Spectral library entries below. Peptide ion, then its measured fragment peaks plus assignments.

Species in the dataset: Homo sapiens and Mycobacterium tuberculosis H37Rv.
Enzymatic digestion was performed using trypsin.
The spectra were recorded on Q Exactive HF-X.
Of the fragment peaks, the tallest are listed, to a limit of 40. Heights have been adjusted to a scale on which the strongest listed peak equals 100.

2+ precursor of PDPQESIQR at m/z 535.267
101.071 4 Imm-Q
115.087 8
141.102 4
167.081 3
175.119 13 y1
185.092 43 a2
195.076 3 b2-H2O
198.124 8 int(PQ-CO)
213.087 40 b2
226.118 26 int(PQ)
258.108 1 int(QE)
286.151 3 y2-NH3
303.177 8 y2
327.166 2
341.145 1 int(DPQ)
355.161 9 int(PQE)
371.695 8 y6-H2O²⁺
380.701 3 y6²⁺
411.708 2
416.261 5 y3
420.221 4 y7-H2O²⁺
420.714 27 y7-NH3²⁺
429.227 100 y7²⁺
438.198 1 b4
442.193 3 int(PQES)
469.221 2
486.741 3 y8²⁺
503.293 28 y4
537.267 2
614.325 4 y5-H2O
632.335 55 y5
683.337 1 int(PQESIQ)
742.384 3 y6-H2O
743.369 12 y6-NH3
760.394 37 y6
839.437 2 y7-H2O
840.422 3 y7-NH3
857.447 97 y7
972.474 13 y8
982.457 1
ID confidence: confident

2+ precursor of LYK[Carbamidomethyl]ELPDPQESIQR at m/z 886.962
129.102 2
136.075 5 Imm-Y
141.102 11
169.097 16
175.119 6 y1
186.123 30
249.159 7 a2
298.139 2
303.177 2 y2
315.166 4 int(K[Carbamidomethyl]E)
332.160 7
349.186 4 int(YK[Carbamidomethyl])
360.154 3
410.238 3 int(K[Carbamidomethyl]EL-H2O)
428.249 7 int(K[Carbamidomethyl]EL)
445.243 4 b3-NH3
462.270 4 b3
478.229 3 y8-NH3²⁺
503.293 7 y4
506.224 12
556.275 4
563.318 3 a4
574.285 6 b4-NH3
591.312 29 b4
619.307 8
640.329 4
676.402 6 a5
687.370 3 b5-NH3
704.397 20 b5
748.888 12 y12²⁺
840.421 3 y7-NH3
857.446 100 y7
916.476 6 b7
972.471 4 y8
1052.500 2 y9-NH3
1069.525 83 y9
1182.610 21 y10
1293.644 3 y11-H2O
1311.651 19 y11
1496.772 3 y12
ID confidence: probable